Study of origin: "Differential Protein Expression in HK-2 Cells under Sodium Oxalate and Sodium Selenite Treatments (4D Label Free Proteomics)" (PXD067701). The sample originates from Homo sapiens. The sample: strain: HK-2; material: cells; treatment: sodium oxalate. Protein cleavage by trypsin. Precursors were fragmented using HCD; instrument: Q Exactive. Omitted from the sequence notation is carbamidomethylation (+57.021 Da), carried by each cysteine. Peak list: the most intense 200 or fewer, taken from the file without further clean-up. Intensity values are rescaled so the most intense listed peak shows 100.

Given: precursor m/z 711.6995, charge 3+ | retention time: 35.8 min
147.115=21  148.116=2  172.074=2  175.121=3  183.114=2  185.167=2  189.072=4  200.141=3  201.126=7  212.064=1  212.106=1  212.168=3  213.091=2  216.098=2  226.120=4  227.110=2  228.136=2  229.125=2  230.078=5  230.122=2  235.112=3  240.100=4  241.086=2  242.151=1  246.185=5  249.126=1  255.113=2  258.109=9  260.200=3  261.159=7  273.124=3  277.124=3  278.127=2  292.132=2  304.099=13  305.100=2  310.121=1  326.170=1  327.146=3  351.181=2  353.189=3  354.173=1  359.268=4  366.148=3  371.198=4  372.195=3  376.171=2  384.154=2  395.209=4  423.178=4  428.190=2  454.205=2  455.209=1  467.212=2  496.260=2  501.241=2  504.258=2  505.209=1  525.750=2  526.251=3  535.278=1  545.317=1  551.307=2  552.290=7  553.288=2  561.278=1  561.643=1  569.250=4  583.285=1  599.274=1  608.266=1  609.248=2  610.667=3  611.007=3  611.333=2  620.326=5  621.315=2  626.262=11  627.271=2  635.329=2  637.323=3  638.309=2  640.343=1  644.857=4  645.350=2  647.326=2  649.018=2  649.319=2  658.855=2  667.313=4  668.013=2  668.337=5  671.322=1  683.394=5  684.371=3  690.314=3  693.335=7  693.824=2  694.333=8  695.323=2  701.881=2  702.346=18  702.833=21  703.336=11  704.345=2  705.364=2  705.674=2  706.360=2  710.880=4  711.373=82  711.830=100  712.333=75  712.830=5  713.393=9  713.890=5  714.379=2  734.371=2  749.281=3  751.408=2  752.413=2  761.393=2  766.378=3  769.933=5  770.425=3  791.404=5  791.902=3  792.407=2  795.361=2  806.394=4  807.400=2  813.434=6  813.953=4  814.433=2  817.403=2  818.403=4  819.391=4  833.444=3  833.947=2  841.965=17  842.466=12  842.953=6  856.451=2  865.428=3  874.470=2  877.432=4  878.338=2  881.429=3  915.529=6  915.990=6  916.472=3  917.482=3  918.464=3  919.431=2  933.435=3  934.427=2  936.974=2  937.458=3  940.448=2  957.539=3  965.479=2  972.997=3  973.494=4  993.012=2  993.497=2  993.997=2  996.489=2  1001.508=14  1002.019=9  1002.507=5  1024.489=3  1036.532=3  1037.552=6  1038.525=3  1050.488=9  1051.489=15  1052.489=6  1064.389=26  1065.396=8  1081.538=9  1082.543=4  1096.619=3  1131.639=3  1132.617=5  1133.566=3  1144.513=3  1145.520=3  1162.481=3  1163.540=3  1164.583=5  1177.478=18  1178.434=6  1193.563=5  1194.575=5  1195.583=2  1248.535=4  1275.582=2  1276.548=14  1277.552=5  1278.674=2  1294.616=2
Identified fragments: 147.115 y1 | 148.116 y1 M+1 | 189.072 b2 | 261.159 y2 | 292.132 internal FGS | 304.099 b3 | 305.100 b3 M+1 | 372.195 y3-NH3 | 395.209 internal GSIH | 423.178 b8++ | 501.241 b9++ | 552.290 y4 | 610.667 y16+++ | 644.857 y11++ | 667.313 y5 | 668.013 y18+++ | 713.393 y12++ | 713.890 y12++ M+1 | 766.378 y6 | 769.933 y13++ | 791.404 b15++ | 791.902 b15++ M+1 | 792.407 b15++ M+2 | 813.434 y14++ | 833.444 y15-NH3++ | 833.947 y15-NH3++ M+1 | 841.965 y15++ | 842.466 y15++ M+1 | 936.974 b17++ | 972.997 y17++ | 973.494 y17++ M+1 | 993.012 y18-NH3++ | 1001.508 y18++ | 1002.019 y18++ M+1 | 1132.617 y10
Interpretation: MGDFGSIHRPGIVVDYQNK, probability 99%
Error: +13.8 ppm | Intensity explained: 18% | Cleavages seen: 14 of 18 | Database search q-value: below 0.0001 | Protein match: DBIRD complex subunit ZNF326 (ZNF326, Q5BKZ1) | Residues: 207-225 | Precursor neutral mass: 2132.077 Da